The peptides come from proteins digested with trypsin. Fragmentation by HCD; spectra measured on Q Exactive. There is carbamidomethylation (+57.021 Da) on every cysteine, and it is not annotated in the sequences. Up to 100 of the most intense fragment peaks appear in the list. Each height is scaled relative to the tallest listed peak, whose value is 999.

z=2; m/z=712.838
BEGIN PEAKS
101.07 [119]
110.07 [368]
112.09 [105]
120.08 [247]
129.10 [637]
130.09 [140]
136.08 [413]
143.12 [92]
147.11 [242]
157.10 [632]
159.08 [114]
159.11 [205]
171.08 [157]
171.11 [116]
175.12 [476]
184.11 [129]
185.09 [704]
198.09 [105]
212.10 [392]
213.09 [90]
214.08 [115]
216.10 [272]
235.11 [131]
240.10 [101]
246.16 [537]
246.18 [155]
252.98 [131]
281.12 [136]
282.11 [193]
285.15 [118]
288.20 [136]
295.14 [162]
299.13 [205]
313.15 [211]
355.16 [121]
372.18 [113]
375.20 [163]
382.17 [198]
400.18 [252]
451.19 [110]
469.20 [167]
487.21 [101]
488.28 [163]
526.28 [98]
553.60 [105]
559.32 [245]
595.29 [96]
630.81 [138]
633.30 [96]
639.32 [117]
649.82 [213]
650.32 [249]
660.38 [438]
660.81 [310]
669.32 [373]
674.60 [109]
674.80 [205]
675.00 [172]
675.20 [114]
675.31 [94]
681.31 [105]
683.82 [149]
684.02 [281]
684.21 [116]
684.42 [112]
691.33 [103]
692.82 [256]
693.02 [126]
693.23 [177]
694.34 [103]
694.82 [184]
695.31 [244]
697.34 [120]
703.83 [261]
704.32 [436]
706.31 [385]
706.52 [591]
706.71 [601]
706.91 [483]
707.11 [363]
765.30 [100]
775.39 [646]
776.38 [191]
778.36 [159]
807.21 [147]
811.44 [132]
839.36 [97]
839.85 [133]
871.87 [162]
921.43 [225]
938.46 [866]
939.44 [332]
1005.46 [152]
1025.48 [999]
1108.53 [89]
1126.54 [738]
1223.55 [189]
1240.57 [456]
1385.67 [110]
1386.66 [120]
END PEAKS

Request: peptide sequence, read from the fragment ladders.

Precursor m/z 712.838 at 2+ works out to 1423.661 Da neutral mass.

Series: y; read from: C-terminus; start: water plus a proton (19.018):
y1 175.12: +156.10 = R
y2 246.16: +71.04 = A
y3 375.20: +129.04 = E
y4 488.28: +113.08 = L/I
y5 559.32: +71.04 = A
y7 775.39: +216.07 = a gap consistent with D + T, or E + S
y8 938.46: +163.07 = Y
y9 1025.48: +87.02 = S
y10 1126.54: +101.06 = T
y11 1240.57: +114.03 = N
How far from the last y ion to MH+? 184.10 = a gap consistent with P + S

b ladder, starting at 1.007 for a proton, read from the N-terminus:
b2 185.09: +184.08 = a gap consistent with P + S
b3 299.13: +114.04 = N
b4 400.18: +101.05 = T
b5 487.21: +87.03 = S
b7 765.30: +278.09 = a gap consistent with D + Y, or F + M, or M + M(+15.99)

Between the cleavages of b 765.30 and y 775.39, by the precursor mass: 115.01 = D
Between the cleavages of b 765.30 and y 559.32, by the precursor mass: 101.06 = T

That gives (184.08 Da)NTSYDTALEAR; these steps do not settle the rest. Mass does not tell L from I, so L stands for either.

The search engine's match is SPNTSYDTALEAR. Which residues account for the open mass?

184.08 = SP (calculated 184.085)
Total: 1423.658 Da calculated, 1423.661 Da from the precursor.

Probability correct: 99%
Peaks accounted for:
- immonium R-NH3, 112.09
- immonium Y, 136.08
- a2+, 157.10
- y1+, 175.12
- internal PN-CO, 184.11
- b2+, 185.09
- internal NT-H2O, 198.09
- internal PN, 212.10
- internal NT, 216.10
- y2+, 246.16
- b3-H2O+, 281.12
- b3-NH3+, 282.11
- internal PNT-H2O, 295.14
- b3+, 299.13
- internal PNT, 313.15
- a4+, 372.18
- y3+, 375.20
- b4-H2O+, 382.17
- b4+, 400.18
- b5-H2O+, 469.20
- b5+, 487.21
- y4+, 488.28
- y5+, 559.32
- y12-NH3++, 660.81
- y12++, 669.32
- precursor-H2O++, 703.83
- precursor-NH3++, 704.32
- b7+, 765.30
- y7+, 775.39
- y8-NH3+, 921.43
- y8+, 938.46
- y9+, 1025.48
- y10-H2O+, 1108.53
- y10+, 1126.54
- y11-NH3+, 1223.55
- y11+, 1240.57